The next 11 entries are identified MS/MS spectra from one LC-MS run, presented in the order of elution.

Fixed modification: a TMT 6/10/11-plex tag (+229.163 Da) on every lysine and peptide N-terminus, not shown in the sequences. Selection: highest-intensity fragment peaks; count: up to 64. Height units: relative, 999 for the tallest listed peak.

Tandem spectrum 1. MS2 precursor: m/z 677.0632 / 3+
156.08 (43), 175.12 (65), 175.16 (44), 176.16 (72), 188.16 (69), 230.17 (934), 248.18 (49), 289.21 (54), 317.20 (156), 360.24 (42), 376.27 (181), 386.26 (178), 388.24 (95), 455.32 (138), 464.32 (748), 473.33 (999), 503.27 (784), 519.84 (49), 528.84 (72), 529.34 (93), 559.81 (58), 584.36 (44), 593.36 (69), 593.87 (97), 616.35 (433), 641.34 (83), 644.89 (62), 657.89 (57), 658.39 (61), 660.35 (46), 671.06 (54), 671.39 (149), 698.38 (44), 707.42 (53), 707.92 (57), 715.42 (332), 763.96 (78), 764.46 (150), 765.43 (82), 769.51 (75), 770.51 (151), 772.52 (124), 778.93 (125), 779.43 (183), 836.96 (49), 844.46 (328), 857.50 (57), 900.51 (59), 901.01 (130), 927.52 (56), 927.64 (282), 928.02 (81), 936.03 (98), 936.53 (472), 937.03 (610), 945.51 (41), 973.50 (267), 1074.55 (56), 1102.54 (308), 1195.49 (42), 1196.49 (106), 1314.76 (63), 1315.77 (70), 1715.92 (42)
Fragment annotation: 230.17 (intact tag) | 289.21 (a1) | 317.20 (b1) | 360.24 (a2) | 376.27 (y1) | 388.24 (b2) | 455.32 (y2-H2O) | 464.32 (y4²⁺) | 473.33 (y2) | 503.27 (b3) | 519.84 (y5-H2O²⁺) | 528.84 (y5²⁺) | 529.34 (y5²⁺ M+1) | 584.36 (y6-H2O²⁺) | 593.36 (y6²⁺) | 593.87 (y6²⁺ M+1) | 616.35 (b4) | 657.89 (y7²⁺) | 658.39 (y7²⁺ M+1) | 671.06 (parent-H2O³⁺) | 671.39 (parent-NH3³⁺) | 707.42 (y8²⁺) | 707.92 (y8²⁺ M+1) | 715.42 (b5) | 763.96 (y9²⁺) | 778.93 (b10²⁺) | 779.43 (b10²⁺ M+1) | 844.46 (b6) | 927.64 (y4) | 945.51 (a7) | 973.50 (b7) | 1074.55 (a8) | 1102.54 (b8) | 1314.76 (y7) | 1315.77 (y7 M+1)
Candidate peptides: {"SADLVEEEPKPK": "99%"}
Calculated mass: 2028.1712 Da | Precursor mass error: -1.7 ppm | Protein: Protein hook (hook, Q24185)

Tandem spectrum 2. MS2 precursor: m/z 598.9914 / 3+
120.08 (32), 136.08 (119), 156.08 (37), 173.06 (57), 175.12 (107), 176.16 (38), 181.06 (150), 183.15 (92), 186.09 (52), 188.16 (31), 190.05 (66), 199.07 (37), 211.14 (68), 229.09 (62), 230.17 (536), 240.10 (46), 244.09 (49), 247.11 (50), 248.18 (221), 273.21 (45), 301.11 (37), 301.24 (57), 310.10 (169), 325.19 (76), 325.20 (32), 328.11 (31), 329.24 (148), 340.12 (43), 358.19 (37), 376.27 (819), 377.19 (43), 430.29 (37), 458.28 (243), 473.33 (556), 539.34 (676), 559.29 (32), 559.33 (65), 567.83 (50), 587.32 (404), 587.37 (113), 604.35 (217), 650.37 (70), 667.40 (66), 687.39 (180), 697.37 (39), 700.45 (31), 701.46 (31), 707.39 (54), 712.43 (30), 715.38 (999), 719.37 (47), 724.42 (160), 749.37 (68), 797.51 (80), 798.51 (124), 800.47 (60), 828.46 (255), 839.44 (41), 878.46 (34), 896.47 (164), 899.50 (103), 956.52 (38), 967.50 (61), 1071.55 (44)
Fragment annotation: 136.08 (immonium Y) | 173.06 (int(GD)) | 186.09 (int(GQ)) | 230.17 (intact tag) | 244.09 (int(AGD)) | 301.11 (int(DGQ)) | 301.24 (a1) | 329.24 (b1) | 376.27 (y1) | 430.29 (a2) | 458.28 (b2) | 539.34 (y2) | 559.33 (a3) | 587.32 (b3) | 650.37 (y3-NH3) | 667.40 (y3) | 687.39 (a4) | 697.37 (b4-H2O) | 707.39 (y4-NH3) | 715.38 (b4) | 724.42 (y4) | 800.47 (a5) | 828.46 (b5) | 839.44 (y5) | 878.46 (y6-H2O) | 896.47 (y6) | 899.50 (b6) | 956.52 (b7) | 967.50 (y7) | 1071.55 (b8)
Candidate peptides: {"VEEQLAGDGQYK": "99%"}
Calculated mass: 1793.9565 Da | Precursor mass error: -2.3 ppm | Protein: Glycine--tRNA ligase (GlyRS, Q9VUK8)

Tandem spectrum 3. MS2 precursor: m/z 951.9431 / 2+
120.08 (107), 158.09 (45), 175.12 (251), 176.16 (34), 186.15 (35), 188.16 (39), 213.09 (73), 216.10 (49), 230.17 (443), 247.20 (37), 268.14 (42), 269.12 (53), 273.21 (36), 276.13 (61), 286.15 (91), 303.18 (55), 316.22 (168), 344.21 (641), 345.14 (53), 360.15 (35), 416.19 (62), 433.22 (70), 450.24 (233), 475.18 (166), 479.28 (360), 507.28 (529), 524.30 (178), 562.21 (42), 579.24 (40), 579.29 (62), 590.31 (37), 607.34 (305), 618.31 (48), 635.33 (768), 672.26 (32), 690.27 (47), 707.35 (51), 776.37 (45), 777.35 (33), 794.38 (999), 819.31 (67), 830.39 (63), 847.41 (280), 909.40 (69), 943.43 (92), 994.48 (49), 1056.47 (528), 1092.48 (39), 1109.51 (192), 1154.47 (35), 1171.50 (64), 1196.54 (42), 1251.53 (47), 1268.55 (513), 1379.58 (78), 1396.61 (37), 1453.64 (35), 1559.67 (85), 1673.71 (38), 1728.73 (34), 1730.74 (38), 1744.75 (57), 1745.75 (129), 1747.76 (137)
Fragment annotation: 120.08 (immonium F) | 158.09 (y1-NH3) | 175.12 (y1) | 213.09 (int(PD)) | 216.10 (int(SQ)) | 230.17 (intact tag) | 276.13 (int(FQ)) | 286.15 (y2-NH3) | 303.18 (y2) | 316.22 (a1) | 344.21 (b1) | 345.14 (int(SQE)) | 360.15 (int(PDF)) | 433.22 (y3-NH3) | 450.24 (y3) | 475.18 (int(PDFD)) | 479.28 (a2) | 507.28 (b2) | 562.21 (int(PDFDS)) | 579.29 (y4) | 607.34 (a3) | 618.31 (b3-NH3) | 635.33 (b3) | 690.27 (int(PDFDSQ)) | 707.35 (y5) | 776.37 (y6-H2O) | 777.35 (y6-NH3) | 794.38 (y6) | 830.39 (b5-NH3) | 847.41 (b5) | 909.40 (y7) | 943.43 (parent-NH3²⁺) | 994.48 (b6) | 1056.47 (y8) | 1092.48 (b7-NH3) | 1109.51 (b7) | 1154.47 (y9-NH3) | 1171.50 (y9) | 1196.54 (b8) | 1251.53 (y10-NH3) | 1268.55 (y10) | 1379.58 (y11-NH3) | 1396.61 (y11) | 1453.64 (b10) | 1559.67 (y12)
Candidate peptides: {"NYQPDFDSQEFQR": "99%"}
Calculated mass: 1901.8747 Da | Precursor mass error: -1.6 ppm

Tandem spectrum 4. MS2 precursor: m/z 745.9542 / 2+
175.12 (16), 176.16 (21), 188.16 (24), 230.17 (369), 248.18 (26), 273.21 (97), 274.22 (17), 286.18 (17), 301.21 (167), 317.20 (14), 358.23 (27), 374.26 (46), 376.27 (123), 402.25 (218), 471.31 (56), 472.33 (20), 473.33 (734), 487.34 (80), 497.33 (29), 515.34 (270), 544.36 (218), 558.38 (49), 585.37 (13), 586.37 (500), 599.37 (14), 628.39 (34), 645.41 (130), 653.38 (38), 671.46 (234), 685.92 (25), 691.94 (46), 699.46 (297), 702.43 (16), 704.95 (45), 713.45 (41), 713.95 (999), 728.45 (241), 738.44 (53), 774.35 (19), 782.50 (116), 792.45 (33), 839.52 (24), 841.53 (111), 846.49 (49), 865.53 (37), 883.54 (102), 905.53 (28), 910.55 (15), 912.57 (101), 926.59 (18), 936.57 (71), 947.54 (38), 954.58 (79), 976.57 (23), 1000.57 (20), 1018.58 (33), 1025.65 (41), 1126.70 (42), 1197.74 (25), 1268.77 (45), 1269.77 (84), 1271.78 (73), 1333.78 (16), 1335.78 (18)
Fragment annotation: 230.17 (intact tag) | 273.21 (a1) | 286.18 (int(TLA)) | 301.21 (b1) | 374.26 (a2) | 376.27 (y1) | 402.25 (b2) | 473.33 (y2) | 487.34 (a3) | 497.33 (b3-H2O) | 515.34 (b3) | 544.36 (y3) | 558.38 (a4) | 586.37 (b4) | 628.39 (y4-NH3) | 645.41 (y4) | 671.46 (a5) | 699.46 (b5) | 713.95 (parent-CH4SO²⁺) | 728.45 (y5-CH4SO) | 782.50 (b6-CH4SO) | 792.45 (y5) | 841.53 (y6-CH4SO) | 846.49 (b6) | 883.54 (b7-CH4SO) | 905.53 (y6) | 912.57 (y7-CH4SO) | 947.54 (b7) | 954.58 (b8-CH4SO) | 976.57 (y7) | 1000.57 (b8-H2O) | 1018.58 (b8) | 1025.65 (y8-CH4SO) | 1126.70 (y9-CH4SO)
Candidate peptides: {"ATLAIM[Oxidation]TAPK": "99%"}
Calculated mass: 1489.8944 Da | Precursor mass error: -0.4 ppm | Protein: Bent, isoform F (bt, D1YSG0)

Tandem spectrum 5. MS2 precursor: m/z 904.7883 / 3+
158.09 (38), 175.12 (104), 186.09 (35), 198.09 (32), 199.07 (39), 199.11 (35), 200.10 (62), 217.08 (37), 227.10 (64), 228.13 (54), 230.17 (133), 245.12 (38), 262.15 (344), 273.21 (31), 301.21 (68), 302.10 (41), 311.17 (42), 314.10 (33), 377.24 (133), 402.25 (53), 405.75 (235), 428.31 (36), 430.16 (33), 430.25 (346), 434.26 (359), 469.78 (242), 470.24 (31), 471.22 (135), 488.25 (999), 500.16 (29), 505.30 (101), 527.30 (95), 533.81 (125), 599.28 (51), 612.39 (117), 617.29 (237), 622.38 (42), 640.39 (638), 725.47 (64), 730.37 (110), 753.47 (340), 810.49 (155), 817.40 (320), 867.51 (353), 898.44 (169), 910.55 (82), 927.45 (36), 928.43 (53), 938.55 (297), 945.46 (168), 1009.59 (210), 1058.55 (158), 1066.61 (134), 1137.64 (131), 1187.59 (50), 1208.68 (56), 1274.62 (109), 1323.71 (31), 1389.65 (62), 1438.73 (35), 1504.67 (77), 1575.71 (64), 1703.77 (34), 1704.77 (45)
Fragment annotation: 158.09 (y1-NH3) | 175.12 (y1) | 186.09 (int(GGA)) | 199.07 (int(SE-H2O)) | 199.11 (int(EP-CO)) | 200.10 (int(GAA)) | 217.08 (int(SE)) | 227.10 (int(EP)) | 228.13 (int(LGG)) | 230.17 (intact tag) | 245.12 (y2-NH3) | 262.15 (y2) | 273.21 (a1) | 301.21 (b1) | 302.10 (int(ADD)) | 402.25 (a2) | 430.25 (b2) | 470.24 (y4-H2O) | 471.22 (y4-NH3) | 488.25 (y4) | 527.30 (b3) | 599.28 (y5-H2O) | 612.39 (a4) | 617.29 (y5) | 622.38 (b4-H2O) | 640.39 (b4) | 725.47 (a5) | 730.37 (y6) | 753.47 (b5) | 810.49 (b6) | 817.40 (y7) | 867.51 (b7) | 910.55 (a8) | 927.45 (y8-H2O) | 928.43 (y8-NH3) | 938.55 (b8) | 945.46 (y8) | 1009.59 (b9) | 1058.55 (y9) | 1066.61 (b10) | 1137.64 (b11) | 1187.59 (y10) | 1208.68 (b12) | 1274.62 (y11) | 1323.71 (b13) | 1389.65 (y12) | 1438.73 (b14) | 1504.67 (y13) | 1575.71 (y14) | 1703.77 (y16) | 1704.77 (y16 M+1)
Candidate peptides: {"AEPLLGGAAGAADDSELQSLEPESR": "99%"}
Calculated mass: 2711.3453 Da | Precursor mass error: -0.8 ppm

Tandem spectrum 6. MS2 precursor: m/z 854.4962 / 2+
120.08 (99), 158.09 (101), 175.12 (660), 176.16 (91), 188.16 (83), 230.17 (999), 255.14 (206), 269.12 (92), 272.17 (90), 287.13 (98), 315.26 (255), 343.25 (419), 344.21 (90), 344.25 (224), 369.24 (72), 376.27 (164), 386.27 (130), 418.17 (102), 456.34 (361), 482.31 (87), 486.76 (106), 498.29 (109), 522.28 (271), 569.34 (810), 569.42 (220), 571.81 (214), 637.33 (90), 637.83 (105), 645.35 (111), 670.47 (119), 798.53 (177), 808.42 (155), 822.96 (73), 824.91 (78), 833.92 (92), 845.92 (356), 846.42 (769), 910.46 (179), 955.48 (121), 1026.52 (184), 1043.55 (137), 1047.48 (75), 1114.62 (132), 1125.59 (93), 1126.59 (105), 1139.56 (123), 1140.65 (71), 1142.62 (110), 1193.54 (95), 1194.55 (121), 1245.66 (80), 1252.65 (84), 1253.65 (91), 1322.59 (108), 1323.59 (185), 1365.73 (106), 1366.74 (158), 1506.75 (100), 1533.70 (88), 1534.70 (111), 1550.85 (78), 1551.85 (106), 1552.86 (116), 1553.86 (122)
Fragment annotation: 158.09 (y1-NH3) | 175.12 (y1) | 230.17 (intact tag) | 255.14 (y2-NH3) | 272.17 (y2) | 315.26 (a1) | 343.25 (b1) | 456.34 (b2) | 482.31 (y4) | 569.34 (y5) | 569.42 (b3) | 670.47 (b4) | 798.53 (b5) | 910.46 (y8) | 1139.56 (y10) | 1252.65 (y11) | 1253.65 (y11 M+1) | 1365.73 (y12) | 1366.74 (y12 M+1)
Candidate peptides: {"ILLTQPEDSPLPR": "99%"}
Calculated mass: 1706.9770 Da | Precursor mass error: +0.5 ppm | Protein: DENN domain-containing protein Crag (Crag, Q9W3D3)
Probably mixed in: REFYFAVMMER (2+, m/z 854.43): 1043.55 (b6) | 1142.62 (b7) | 1193.54 (y9) | 1322.59 (y10)

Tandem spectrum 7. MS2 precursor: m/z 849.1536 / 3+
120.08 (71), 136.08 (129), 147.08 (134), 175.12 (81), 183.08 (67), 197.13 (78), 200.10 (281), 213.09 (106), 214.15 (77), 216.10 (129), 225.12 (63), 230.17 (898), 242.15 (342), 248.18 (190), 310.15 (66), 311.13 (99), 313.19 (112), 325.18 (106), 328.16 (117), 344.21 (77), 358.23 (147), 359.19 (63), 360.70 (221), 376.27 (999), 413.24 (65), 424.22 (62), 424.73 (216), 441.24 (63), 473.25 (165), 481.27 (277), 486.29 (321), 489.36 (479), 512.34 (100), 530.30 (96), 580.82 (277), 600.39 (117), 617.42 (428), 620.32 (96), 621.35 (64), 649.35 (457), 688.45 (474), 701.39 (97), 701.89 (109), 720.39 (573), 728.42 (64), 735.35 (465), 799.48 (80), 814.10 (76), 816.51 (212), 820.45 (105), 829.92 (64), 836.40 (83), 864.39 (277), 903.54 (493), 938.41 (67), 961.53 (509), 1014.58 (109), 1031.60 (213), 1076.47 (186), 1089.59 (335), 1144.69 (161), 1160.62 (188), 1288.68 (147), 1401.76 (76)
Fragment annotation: 136.08 (immonium Y) | 200.10 (int(AQ)) | 214.15 (int(QL-CO)) | 216.10 (int(QS)) | 230.17 (intact tag) | 242.15 (int(QL)) | 313.19 (int(AQL)) | 328.16 (int(QAQ)) | 358.23 (b1) | 376.27 (y1) | 441.24 (int(AQLQ)) | 486.29 (b2) | 489.36 (y2) | 600.39 (y3-NH3) | 617.42 (y3) | 621.35 (a3) | 649.35 (b3) | 688.45 (y4) | 720.39 (b4) | 799.48 (y5-NH3) | 816.51 (y5) | 903.54 (y6) | 961.53 (b6) | 1014.58 (y7-NH3) | 1031.60 (y7) | 1089.59 (b7) | 1144.69 (y8) | 1160.62 (b8) | 1288.68 (b9) | 1401.76 (b10)
Candidate peptides: {"QQYAQLQAQLLQSQAQIK": "99%"}
Calculated mass: 2544.4430 Da | Precursor mass error: -1.6 ppm | Protein: RE72291p (GM130, Q8IGK8)

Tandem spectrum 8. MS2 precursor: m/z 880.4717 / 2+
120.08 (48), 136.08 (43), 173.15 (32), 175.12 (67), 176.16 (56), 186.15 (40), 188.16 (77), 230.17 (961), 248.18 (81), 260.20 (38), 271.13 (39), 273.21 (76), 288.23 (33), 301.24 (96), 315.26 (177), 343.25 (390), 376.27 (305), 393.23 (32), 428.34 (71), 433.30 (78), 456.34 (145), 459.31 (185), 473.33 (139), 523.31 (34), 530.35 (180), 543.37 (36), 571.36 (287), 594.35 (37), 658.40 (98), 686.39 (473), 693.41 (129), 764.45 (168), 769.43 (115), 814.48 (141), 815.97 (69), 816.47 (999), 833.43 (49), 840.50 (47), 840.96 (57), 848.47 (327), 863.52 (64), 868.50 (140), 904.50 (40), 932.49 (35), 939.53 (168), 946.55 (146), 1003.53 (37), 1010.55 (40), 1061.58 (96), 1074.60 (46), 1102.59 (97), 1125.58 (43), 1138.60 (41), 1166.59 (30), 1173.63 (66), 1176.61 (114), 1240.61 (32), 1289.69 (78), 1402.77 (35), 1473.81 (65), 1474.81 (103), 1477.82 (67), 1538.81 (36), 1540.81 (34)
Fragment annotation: 136.08 (immonium Y) | 230.17 (intact tag) | 315.26 (a1) | 343.25 (b1) | 376.27 (y1) | 428.34 (a2) | 456.34 (b2) | 459.31 (y2-CH4SO) | 523.31 (y2) | 530.35 (y3-CH4SO) | 543.37 (a3) | 571.36 (b3) | 594.35 (y3) | 658.40 (a4) | 686.39 (b4) | 693.41 (y4-CH4SO) | 764.45 (y5-CH4SO) | 769.43 (b5-CH4SO) | 833.43 (b5) | 848.47 (parent-CH4SO²⁺) | 863.52 (y6-CH4SO) | 868.50 (b6-CH4SO) | 904.50 (a6) | 932.49 (b6) | 939.53 (b7-CH4SO) | 1003.53 (b7) | 1010.55 (y7-CH4SO) | 1102.59 (b8-CH4SO) | 1125.58 (y8-CH4SO) | 1138.60 (a8) | 1166.59 (b8) | 1173.63 (b9-CH4SO) | 1240.61 (y9-CH4SO)
Candidate peptides: {"LIDDM[Oxidation]VAYAM[Oxidation]K": "99%"}
Calculated mass: 1758.9302 Da | Precursor mass error: -0.8 ppm

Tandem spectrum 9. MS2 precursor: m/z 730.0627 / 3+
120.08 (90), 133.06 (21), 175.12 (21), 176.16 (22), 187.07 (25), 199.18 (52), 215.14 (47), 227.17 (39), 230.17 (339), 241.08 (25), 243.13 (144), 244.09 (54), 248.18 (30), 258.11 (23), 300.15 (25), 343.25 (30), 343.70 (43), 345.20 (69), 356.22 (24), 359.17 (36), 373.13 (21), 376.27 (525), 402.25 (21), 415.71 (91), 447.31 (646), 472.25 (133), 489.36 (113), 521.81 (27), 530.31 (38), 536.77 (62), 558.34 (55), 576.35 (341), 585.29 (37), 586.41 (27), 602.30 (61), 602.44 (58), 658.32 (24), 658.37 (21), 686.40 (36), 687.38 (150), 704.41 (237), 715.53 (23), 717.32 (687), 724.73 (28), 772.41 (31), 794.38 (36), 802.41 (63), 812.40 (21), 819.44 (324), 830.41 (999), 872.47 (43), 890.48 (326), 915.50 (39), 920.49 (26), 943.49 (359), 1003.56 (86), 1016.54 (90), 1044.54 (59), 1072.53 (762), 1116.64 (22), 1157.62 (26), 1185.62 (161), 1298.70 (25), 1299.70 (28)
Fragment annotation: 187.07 (int(AD)) | 199.18 (int(LL-CO)) | 215.14 (int(LE-CO)) | 227.17 (int(LL)) | 230.17 (intact tag) | 243.13 (int(LE)) | 244.09 (int(DQ)) | 258.11 (int(QE)) | 300.15 (int(LAD)) | 343.70 (y4-H2O²⁺) | 345.20 (b1) | 356.22 (int(LLE)) | 373.13 (int(QED)) | 376.27 (y1) | 447.31 (y2) | 558.34 (y3-H2O) | 576.35 (y3) | 602.30 (b3) | 686.40 (y4-H2O) | 687.38 (y4-NH3) | 704.41 (y4) | 717.32 (b4) | 802.41 (y5-NH3) | 812.40 (b5-H2O) | 819.44 (y5) | 830.41 (b5) | 872.47 (y6-H2O) | 890.48 (y6) | 915.50 (a6) | 943.49 (b6) | 1003.56 (y7) | 1044.54 (a7) | 1072.53 (b7) | 1116.64 (y8) | 1157.62 (a8) | 1185.62 (b8) | 1298.70 (b9) | 1299.70 (b9 M+1)
Candidate peptides: {"DQEDLLELLADQEAK": "99%"}
Calculated mass: 2187.1676 Da | Precursor mass error: -0.6 ppm | Protein: General vesicular transport factor p115 (p115, Q9W3N6)

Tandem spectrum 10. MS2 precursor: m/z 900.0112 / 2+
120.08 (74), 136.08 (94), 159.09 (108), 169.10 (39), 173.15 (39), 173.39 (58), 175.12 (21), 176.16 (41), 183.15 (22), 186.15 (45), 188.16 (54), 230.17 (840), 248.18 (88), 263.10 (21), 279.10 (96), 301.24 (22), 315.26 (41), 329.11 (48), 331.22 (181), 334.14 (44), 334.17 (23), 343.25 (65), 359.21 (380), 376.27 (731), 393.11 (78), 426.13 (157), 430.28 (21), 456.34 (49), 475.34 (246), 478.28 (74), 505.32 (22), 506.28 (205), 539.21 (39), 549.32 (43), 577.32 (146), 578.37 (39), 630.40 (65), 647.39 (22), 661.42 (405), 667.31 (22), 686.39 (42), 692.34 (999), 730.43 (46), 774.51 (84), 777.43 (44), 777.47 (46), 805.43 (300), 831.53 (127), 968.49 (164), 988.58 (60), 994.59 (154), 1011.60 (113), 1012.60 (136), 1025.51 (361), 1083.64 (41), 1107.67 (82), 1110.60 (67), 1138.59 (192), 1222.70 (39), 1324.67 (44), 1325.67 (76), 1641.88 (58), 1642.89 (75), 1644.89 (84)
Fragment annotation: 120.08 (immonium F) | 136.08 (immonium Y) | 159.09 (immonium W) | 230.17 (intact tag) | 331.22 (a1) | 334.14 (int(FAD)) | 334.17 (int(IYG)) | 359.21 (b1) | 376.27 (y1) | 475.34 (y2) | 478.28 (a2) | 506.28 (b2) | 549.32 (a3) | 577.32 (b3) | 661.42 (y3) | 692.34 (b4) | 774.51 (y4) | 777.43 (a5) | 805.43 (b5) | 831.53 (y5) | 968.49 (b6) | 994.59 (y6) | 1025.51 (b7) | 1107.67 (y7) | 1110.60 (a8) | 1138.59 (b8) | 1222.70 (y8) | 1324.67 (b9)
Candidate peptides: {"EFADIYGIWVK": "99%"}
Calculated mass: 1798.0071 Da | Precursor mass error: +0.4 ppm | Protein: GH10162p (Sou, Q9W2N5)

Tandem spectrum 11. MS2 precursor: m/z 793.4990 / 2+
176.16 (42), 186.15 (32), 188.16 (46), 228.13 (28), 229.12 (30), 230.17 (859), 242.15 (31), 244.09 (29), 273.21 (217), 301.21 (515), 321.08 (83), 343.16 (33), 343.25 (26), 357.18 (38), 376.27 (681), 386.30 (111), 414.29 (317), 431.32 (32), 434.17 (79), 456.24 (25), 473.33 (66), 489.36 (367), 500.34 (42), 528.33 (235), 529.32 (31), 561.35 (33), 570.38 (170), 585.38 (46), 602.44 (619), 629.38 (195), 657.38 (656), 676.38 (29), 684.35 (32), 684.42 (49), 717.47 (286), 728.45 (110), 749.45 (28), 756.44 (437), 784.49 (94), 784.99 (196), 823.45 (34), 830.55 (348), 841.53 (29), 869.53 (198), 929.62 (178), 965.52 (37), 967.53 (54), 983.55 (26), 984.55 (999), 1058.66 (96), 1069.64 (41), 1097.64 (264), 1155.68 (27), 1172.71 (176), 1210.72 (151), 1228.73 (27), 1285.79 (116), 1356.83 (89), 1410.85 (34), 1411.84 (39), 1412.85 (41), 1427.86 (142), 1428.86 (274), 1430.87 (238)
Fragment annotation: 228.13 (int(LN)) | 229.12 (int(EV)) | 230.17 (intact tag) | 244.09 (int(NE)) | 273.21 (a1) | 301.21 (b1) | 343.16 (int(NEV)) | 357.18 (int(LNE)) | 376.27 (y1) | 386.30 (a2) | 414.29 (b2) | 456.24 (int(LNEV)) | 489.36 (y2) | 500.34 (a3) | 528.33 (b3) | 602.44 (y3) | 629.38 (a4) | 657.38 (b4) | 717.47 (y4) | 728.45 (a5) | 756.44 (b5) | 784.49 (parent-H2O²⁺) | 784.99 (parent-NH3²⁺) | 830.55 (y5) | 841.53 (a6) | 869.53 (b6) | 929.62 (y6) | 967.53 (b7-NH3) | 984.55 (b7) | 1058.66 (y7) | 1069.64 (a8) | 1097.64 (b8) | 1155.68 (y8-NH3) | 1172.71 (y8) | 1210.72 (b9) | 1285.79 (y9)
Candidate peptides: {"ALNEVLDILK": "99%"}
Calculated mass: 1584.9856 Da | Precursor mass error: -1.4 ppm | Protein: Protein unc-13 homolog 4B (stac, Q9VBY8)
Probably mixed in: LIEYTDTM[Oxidation]LQVFDANK (3+, m/z 792.42): 561.35 (y3) | 585.38 (b3) | 676.38 (y4) | 823.45 (y5)

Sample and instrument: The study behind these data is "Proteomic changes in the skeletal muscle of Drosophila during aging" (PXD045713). The sample derives from Drosophila melanogaster. The study asks how the skeletal muscle proteome of Drosophila changes with age, as part of work on the ubiquitin-conjugating enzyme UBE2D/eff in proteostasis. Thoraces from young (1-week) and old (8-week) male w1118 flies (5 biological replicates each) were TMT-labelled, pooled and fractionated, so every run holds all samples. Recorded for this sample: run type: fraction series; strain: w1118; material: thorax (skeletal muscle), male; mixed conditions: age 1 week and 8 weeks; fraction: 3. Peptides were produced with trypsin as the protease. Precursors were fragmented using HCD; instrument: Orbitrap Fusion.